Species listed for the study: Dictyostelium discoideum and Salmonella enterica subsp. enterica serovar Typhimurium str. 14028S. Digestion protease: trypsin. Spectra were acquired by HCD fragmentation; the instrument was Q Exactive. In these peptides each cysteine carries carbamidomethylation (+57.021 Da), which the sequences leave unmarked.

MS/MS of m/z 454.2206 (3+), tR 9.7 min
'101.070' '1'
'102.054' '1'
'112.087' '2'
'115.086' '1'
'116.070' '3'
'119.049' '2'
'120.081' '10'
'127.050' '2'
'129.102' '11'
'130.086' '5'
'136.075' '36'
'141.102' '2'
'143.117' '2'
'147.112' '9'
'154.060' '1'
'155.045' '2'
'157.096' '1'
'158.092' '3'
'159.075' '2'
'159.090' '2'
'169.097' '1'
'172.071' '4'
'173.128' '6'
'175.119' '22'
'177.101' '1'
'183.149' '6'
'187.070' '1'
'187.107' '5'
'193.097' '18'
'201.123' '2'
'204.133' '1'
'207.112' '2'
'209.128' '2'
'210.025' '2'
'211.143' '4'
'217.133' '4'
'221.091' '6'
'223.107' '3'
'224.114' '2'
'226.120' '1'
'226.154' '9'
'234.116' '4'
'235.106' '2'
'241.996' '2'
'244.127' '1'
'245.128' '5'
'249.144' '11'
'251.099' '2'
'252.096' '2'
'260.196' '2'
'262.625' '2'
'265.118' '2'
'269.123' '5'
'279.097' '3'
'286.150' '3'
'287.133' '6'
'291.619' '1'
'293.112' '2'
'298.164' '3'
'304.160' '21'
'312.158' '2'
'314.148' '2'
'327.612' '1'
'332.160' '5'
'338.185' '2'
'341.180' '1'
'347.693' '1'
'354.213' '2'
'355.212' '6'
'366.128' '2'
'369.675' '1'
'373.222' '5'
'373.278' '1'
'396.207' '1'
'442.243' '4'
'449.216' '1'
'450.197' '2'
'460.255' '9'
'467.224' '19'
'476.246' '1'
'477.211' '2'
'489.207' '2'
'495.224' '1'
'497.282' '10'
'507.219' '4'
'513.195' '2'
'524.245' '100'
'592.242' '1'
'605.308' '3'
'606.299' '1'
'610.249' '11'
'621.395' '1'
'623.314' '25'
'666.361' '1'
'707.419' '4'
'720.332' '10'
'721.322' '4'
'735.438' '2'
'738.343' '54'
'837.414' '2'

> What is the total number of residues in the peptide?
11 amino acid residues.

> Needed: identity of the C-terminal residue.
Arginine (R)

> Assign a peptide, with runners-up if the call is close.
* KPFSYDVGYER: almost certain, 99%

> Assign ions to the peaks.
175.119 [y1] | 304.160 [y2] | 467.224 [y3] | 234.116 [y3++] | 524.245 [y4] | 262.625 [y4++] | 226.154 [b2] | 373.222 [b3] | 460.255 [b4] | 623.314 [b5] | 312.158 [b5++] | 738.343 [b6] | 369.675 [b6++] | 837.414 [b7] | 158.092 [y1-NH3] | 286.150 [y2-H2O] | 287.133 [y2-NH3] | 449.216 [y3-H2O] | 450.197 [y3-NH3] | 507.219 [y4-NH3] | 209.128 [b2-NH3] | 355.212 [b3-H2O] | 442.243 [b4-H2O] | 605.308 [b5-H2O] | 720.332 [b6-H2O] | 721.322 [b6-NH3] | 129.102 [internal VG-CO] | 157.096 [internal VG] | 193.097 [internal GY-CO] | 207.112 [internal FS-CO] | 217.133 [internal PF-CO] | 221.091 [internal GY] | 223.107 [internal SY-CO] | 235.106 [internal FS] | 245.128 [internal PF] | 251.099 [internal SY] | 265.118 [internal YE-CO] | 279.097 [internal YD] | 293.112 [internal YE] | 314.148 [internal PFS-H2O] | 332.160 [internal PFS] | 366.128 [internal SYD] | 495.224 [internal PFSY] | 513.195 [internal FSYD] | 610.249 [internal PFSYD] | 102.054 [immonium E] | 112.087 [immonium R-NH3] | 120.081 [immonium F] | 136.075 [immonium Y]

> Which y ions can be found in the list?
y1, y2, y3 and y4.